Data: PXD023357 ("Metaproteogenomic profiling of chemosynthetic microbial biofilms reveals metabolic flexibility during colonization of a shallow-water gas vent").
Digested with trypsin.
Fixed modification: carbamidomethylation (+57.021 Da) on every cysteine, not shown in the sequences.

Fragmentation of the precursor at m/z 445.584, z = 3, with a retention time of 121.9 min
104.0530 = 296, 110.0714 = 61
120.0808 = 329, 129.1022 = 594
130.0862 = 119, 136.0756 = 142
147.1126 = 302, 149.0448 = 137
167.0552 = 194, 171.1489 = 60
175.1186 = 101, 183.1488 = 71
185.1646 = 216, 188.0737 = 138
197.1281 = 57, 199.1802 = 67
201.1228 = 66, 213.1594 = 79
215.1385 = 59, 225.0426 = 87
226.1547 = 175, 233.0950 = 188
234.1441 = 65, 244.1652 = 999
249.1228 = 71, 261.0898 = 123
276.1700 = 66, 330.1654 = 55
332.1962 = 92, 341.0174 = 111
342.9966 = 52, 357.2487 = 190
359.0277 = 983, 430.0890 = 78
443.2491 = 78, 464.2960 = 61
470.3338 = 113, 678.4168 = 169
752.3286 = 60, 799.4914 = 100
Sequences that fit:
1. MEFKDTLLLPK, probability 99%
Modifications: none
Formula: C62H103N13O17S
Monoisotopic mass: 1333.7316 Da
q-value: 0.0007
Neutral mass: 1333.730 Da
Peaks accounted for:
y1	147.1126
y2	244.1652
y3	357.2487
y4	470.3338
y7	799.4914
y8++	464.2960
b2	261.0898
b6	752.3286
y1-H2O	129.1022
y1-NH3	130.0862
y2-H2O	226.1547
a2	233.0950
int(TL-H2O)	197.1281
int(TL)	215.1385
int(FK)	276.1700
int(DTL)	330.1654
int(DTLL)	443.2491
imm(M)	104.0530
imm(F)	120.0808